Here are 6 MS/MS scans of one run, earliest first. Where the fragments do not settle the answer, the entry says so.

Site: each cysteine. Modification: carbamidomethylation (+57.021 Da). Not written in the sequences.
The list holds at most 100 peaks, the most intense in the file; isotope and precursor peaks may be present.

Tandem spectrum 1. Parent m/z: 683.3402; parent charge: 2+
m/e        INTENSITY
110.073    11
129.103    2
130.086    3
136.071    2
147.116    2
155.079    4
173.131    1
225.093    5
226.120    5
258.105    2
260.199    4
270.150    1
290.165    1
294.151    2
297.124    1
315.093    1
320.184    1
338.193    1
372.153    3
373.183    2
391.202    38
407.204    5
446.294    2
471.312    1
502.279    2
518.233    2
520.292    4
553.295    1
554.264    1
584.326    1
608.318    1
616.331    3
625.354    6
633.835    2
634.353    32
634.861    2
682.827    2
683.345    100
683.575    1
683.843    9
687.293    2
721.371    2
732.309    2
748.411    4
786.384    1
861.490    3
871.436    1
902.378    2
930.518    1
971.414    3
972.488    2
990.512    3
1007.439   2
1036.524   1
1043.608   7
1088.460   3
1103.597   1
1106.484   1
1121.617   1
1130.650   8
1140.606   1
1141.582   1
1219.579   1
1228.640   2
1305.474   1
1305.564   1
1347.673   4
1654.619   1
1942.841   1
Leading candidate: HSLS(+79.97)INSTSVLK (confident)
Formula: C55H97N16O22P
Peak labels: 110.07: immonium H, 129.10: y(1)-H2O, 130.09: y(1)-NH3, 260.20: y(2), 407.20: b(4)-H3PO4, 446.29: y(4), 520.29: b(5)-H3PO4, 634.35: p-H3PO4²⁺, 683.35: p²⁺, 683.84: p²⁺ M+1, 721.37: b(7)-H3PO4, 732.31: b(6), 748.41: y(7), 861.49: y(8), 902.38: b(8)-H2O, 930.52: y(9)-H3PO4, 1007.44: b(9), 1043.61: y(10)-H3PO4, 1088.46: b(10)-H2O, 1106.48: b(10), 1121.62: b(11)-H3PO4, 1130.65: y(11)-H3PO4, 1141.58: y(10), 1219.58: b(11), 1228.64: y(11)

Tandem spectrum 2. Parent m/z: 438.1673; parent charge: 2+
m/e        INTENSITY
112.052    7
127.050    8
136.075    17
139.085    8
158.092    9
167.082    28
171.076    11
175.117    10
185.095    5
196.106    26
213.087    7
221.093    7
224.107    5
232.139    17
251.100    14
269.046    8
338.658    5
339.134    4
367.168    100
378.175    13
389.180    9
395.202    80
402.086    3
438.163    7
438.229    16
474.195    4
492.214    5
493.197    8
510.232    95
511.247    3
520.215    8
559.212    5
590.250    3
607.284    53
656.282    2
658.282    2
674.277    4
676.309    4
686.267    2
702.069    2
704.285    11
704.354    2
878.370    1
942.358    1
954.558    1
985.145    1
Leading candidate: TS(+79.97)PDYGR (confident)
Formula: C33H51N10O16P
Peak labels: 136.08: immonium Y, 158.09: y(1)-NH3, 171.08: b(2)-H3PO4, 175.12: y(1), 213.09: int. PD, 221.09: int. YG, 232.14: y(2), 338.66: y(6)-H3PO4²⁺, 378.18: y(3)-NH3, 389.18: p-H3PO4²⁺, 395.20: y(3), 438.16: p²⁺, 492.21: y(4)-H2O, 493.20: y(4)-NH3, 510.23: y(4), 590.25: y(5)-NH3, 607.28: y(5), 676.31: y(6)-H3PO4

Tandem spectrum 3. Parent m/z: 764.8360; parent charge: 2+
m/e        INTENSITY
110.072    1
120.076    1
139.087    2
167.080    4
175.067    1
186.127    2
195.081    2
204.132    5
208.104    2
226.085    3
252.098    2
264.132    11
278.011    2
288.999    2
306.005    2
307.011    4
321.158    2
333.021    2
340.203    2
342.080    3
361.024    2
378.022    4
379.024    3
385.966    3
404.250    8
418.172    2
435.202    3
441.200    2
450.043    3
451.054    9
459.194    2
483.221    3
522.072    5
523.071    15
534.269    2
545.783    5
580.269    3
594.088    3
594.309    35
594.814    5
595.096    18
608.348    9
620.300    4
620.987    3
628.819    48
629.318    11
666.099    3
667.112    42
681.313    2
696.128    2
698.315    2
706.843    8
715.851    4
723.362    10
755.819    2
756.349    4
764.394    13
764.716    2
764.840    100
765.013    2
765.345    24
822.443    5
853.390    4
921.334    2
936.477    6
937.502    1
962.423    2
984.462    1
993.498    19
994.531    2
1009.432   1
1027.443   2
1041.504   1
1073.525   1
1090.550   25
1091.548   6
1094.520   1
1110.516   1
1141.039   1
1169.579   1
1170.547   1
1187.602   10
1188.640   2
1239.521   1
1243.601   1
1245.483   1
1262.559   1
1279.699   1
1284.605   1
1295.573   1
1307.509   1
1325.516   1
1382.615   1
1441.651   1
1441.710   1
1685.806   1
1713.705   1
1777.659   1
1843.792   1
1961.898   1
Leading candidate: SSS(+79.97)PPGNVDGFSIGK (fairly confident)
Formula: C62H98N17O26P
Peak labels: 204.13: y(2), 404.25: y(4), 483.22: int. PGNVD, 545.78: y(11)²⁺, 580.27: int. PPGNVD, 594.31: y(12)²⁺, 594.81: y(12)²⁺ M+1, 608.35: y(6), 628.82: y(13)-H3PO4²⁺, 629.32: y(13)-H3PO4²⁺ M+1, 715.85: p-H3PO4²⁺, 723.36: y(7), 755.82: p-H2O²⁺, 764.84: p²⁺, 765.35: p²⁺ M+1, 822.44: y(8), 921.33: b(9), 936.48: y(9), 993.50: y(10), 1027.44: b(11)-H3PO4, 1073.53: y(11)-NH3, 1090.55: y(11), 1091.55: y(11) M+1, 1169.58: y(12)-H2O, 1187.60: y(12), 1284.61: b(14)-H3PO4, 1307.51: b(13)-H2O, 1325.52: b(13), 1441.65: y(14)

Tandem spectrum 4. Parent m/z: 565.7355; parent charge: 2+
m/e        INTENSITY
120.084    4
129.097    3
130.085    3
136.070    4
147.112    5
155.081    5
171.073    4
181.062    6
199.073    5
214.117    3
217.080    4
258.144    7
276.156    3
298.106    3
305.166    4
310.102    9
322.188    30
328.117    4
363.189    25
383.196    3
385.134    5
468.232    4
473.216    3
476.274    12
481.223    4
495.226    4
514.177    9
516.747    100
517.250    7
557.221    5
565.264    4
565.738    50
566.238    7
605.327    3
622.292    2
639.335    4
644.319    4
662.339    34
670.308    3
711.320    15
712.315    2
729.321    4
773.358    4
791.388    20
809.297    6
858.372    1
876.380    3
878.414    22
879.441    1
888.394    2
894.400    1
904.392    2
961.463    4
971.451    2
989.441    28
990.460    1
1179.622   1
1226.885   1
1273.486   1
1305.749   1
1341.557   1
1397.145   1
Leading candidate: AT(+79.97)SEGEISEK (confident)
Formula: C42H72N11O23P
Peak labels: 130.09: y(1)-NH3, 147.11: y(1), 155.08: b(2)-H3PO4, 258.14: y(2)-H2O, 276.16: y(2), 363.19: y(3), 476.27: y(4), 516.75: p-H3PO4²⁺, 517.25: p-H3PO4²⁺ M+1, 557.22: p-NH3²⁺, 565.74: p²⁺, 566.24: p²⁺ M+1, 662.34: y(6), 670.31: b(7)-H3PO4, 791.39: y(7), 878.41: y(8)

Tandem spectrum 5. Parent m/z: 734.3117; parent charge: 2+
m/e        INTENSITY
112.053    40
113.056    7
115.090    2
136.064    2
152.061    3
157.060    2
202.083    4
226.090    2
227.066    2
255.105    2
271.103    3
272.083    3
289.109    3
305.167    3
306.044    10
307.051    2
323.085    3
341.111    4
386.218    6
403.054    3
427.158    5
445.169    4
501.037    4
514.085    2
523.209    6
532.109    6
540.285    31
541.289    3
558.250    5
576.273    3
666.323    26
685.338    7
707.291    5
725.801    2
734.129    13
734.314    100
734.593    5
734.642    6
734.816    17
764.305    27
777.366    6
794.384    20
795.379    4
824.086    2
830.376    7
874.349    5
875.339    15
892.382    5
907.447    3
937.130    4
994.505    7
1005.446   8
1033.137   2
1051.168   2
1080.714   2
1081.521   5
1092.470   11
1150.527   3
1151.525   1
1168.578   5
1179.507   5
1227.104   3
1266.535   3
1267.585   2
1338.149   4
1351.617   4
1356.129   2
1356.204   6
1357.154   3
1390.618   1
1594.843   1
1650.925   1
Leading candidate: SNSSSIQGS(+79.97)PGGPGR (confident)
Formula: C54H91N20O26P
Peak labels: 202.08: b(2), 271.10: b(3)-H2O, 272.08: b(3)-NH3, 289.11: b(3), 386.22: y(4), 445.17: b(5)-H2O, 540.29: y(6), 541.29: y(6) M+1, 558.25: b(6)-H2O, 576.27: b(6), 666.32: y(8)-H3PO4, 685.34: p-H3PO4²⁺, 707.29: y(7), 725.80: p-NH3²⁺, 734.31: p²⁺, 734.82: p²⁺ M+1, 764.31: y(8), 794.38: y(9)-H3PO4, 830.38: b(9)-H3PO4, 874.35: y(9)-H2O, 875.34: y(9)-NH3, 892.38: y(9), 994.51: y(11)-H3PO4, 1005.45: y(10), 1081.52: y(12)-H3PO4, 1092.47: y(11), 1168.58: y(13)-H3PO4, 1179.51: y(12), 1266.54: y(13)

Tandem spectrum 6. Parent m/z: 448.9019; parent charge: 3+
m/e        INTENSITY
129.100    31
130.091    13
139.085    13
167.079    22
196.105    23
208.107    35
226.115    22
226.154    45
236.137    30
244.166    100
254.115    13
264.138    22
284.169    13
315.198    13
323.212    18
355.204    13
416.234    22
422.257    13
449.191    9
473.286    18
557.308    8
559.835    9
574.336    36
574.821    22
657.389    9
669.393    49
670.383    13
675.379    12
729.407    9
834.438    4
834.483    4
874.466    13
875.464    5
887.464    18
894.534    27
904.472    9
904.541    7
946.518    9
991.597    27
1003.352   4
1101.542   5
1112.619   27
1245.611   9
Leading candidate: VSS(+79.97)PPKPVSAAPK (leaning); alternatively VS(+79.97)SPPKPVSAAPK (doubtful)
The peaks do not settle the modification site.
Peak labels, taking the likeliest candidate: 226.15: y(2)-H2O, 244.17: y(2), 315.20: y(3), 574.34: y(12)-H3PO4²⁺, 669.39: y(7), 675.38: b(7)-H3PO4, 894.53: y(9), 991.60: y(10), 1101.54: b(11), 1245.61: y(12)

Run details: The biological source of the sample is Arabidopsis thaliana. Phosphopeptide-enriched protein digests from Arabidopsis plants analysed by LC-MS/MS on a TripleTOF 5600. Digestion enzyme: trypsin. Mass spectrometer used: TripleTOF 5600.